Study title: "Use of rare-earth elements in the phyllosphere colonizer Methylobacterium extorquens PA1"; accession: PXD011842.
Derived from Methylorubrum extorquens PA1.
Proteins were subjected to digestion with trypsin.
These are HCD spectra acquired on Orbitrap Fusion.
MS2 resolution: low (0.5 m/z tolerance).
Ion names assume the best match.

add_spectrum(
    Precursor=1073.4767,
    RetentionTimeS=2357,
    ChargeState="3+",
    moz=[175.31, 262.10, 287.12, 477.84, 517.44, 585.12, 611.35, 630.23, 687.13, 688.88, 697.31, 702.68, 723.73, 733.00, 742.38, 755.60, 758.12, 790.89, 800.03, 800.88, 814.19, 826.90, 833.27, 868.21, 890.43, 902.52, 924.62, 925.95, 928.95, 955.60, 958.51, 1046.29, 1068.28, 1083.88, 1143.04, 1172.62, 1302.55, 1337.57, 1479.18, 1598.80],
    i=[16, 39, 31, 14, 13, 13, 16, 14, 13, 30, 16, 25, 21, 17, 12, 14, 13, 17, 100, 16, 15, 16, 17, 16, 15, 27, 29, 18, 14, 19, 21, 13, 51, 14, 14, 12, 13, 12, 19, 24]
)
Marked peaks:
y1 +R	175.31
y2 +S	262.10
y16	1598.80
y16^2	800.03
y25^2	1143.04
y28^3 +GEM	868.21
y29^2 +A	1337.57
b3 +(carb)-GDA	287.12
b16^2	733.00
b32^2	1479.18
y11-17	1172.62
Possible sequences: {"(carb)-GDAMKAGEMGGGSGNTGVPGASPAAEGNKNQDSR": "30%"}
Observed mass: 3217.408 Da